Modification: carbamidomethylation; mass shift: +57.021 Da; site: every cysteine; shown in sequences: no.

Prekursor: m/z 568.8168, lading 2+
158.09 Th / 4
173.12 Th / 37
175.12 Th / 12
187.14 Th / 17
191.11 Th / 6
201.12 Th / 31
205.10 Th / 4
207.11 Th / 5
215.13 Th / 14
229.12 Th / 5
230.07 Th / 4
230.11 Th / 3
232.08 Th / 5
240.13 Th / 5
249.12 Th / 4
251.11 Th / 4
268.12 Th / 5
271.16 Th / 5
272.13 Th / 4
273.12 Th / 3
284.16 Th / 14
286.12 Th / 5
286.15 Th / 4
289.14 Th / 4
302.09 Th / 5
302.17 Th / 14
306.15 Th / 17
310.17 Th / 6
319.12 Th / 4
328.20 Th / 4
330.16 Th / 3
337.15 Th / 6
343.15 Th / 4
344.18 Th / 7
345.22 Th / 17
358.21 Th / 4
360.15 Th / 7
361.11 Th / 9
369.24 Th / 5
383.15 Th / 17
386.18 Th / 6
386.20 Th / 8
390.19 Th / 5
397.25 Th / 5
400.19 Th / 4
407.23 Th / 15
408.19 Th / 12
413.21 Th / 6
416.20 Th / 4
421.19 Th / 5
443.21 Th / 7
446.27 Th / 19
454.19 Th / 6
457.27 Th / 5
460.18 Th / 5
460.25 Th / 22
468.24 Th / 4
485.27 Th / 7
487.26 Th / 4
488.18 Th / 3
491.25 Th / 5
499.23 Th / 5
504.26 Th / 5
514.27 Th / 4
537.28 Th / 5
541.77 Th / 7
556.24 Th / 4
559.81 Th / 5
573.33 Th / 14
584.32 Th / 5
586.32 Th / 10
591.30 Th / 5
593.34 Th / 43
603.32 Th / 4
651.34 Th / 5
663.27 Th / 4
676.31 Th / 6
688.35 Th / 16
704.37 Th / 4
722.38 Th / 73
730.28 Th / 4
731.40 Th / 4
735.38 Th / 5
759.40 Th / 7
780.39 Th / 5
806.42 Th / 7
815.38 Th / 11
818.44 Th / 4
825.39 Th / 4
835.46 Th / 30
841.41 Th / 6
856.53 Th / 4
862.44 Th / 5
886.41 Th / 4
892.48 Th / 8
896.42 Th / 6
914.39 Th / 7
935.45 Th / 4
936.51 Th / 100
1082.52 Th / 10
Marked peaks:
173.12	a2
175.12	y1
201.12	b2
229.12	y2-NH3
284.16	b3-H2O
302.17	b3
328.20	y3-NH3
344.18	internal TLE
345.22	y3
397.25	b4-H2O
446.27	y4
460.25	y8-NH3++
491.25	internal TLEF
559.81	prec-H2O++
593.34	y5
704.37	y6-H2O
722.38	y6
818.44	y7-NH3
835.46	y7
936.51	y8
Top hit: TVTLEFTVAR, 0.99
Modified residues: none
Formula: C51H85N13O16
Calculated monoisotopic mass: 1135.6237 Da
Error: -4.1 ppm
Intensity explained: 47%
Backbone bonds with an ion: 7 of 9
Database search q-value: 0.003
From protein: Tail fibre protein (gp40, A9J7D0)
Measured neutral mass: 1135.619 Da
Peptide ends: one end was not made by the enzyme

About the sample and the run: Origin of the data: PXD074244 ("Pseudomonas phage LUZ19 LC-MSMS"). This sample is of Pseudomonas phage LUZ19 origin. Proteomic characterisation of purified virions of the lytic Pseudomonas aeruginosa phage LUZ19, done alongside cryo-electron microscopy of the virion structure and cryo-electron tomography of its attachment to host cells. A single sample was analysed to identify the virion proteins. For digestion, trypsin was used. Data were collected on impact II.